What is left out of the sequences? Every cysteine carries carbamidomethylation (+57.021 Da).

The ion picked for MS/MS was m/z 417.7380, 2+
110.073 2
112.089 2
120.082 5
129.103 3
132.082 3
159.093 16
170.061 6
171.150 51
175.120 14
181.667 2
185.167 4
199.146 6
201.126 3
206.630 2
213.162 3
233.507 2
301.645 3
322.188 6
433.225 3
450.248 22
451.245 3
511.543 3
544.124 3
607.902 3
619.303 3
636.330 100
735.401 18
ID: VVWQFR
Posterior probability: 99%
Theoretical neutral mass: 833.4548 Da
Error: +7.9 ppm
Matched intensity: 85%
Bonds covered: 5 of 5
Organism: Homo sapiens
Observed mass: 833.461 Da
Stretches of unproven order: none
Labelled peaks: {"112.089": "imm R-NH3", "120.082": "imm F", "159.093": "imm W", "171.150": "a2", "175.120": "y1", "199.146": "b2", "322.188": "y2", "433.225": "y3-NH3", "450.248": "y3", "619.303": "y4-NH3", "636.330": "y4", "735.401": "y5"}

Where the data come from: The origin of the sample is Homo sapiens. Digestion of the proteins employed trypsin. Dissociation method: HCD.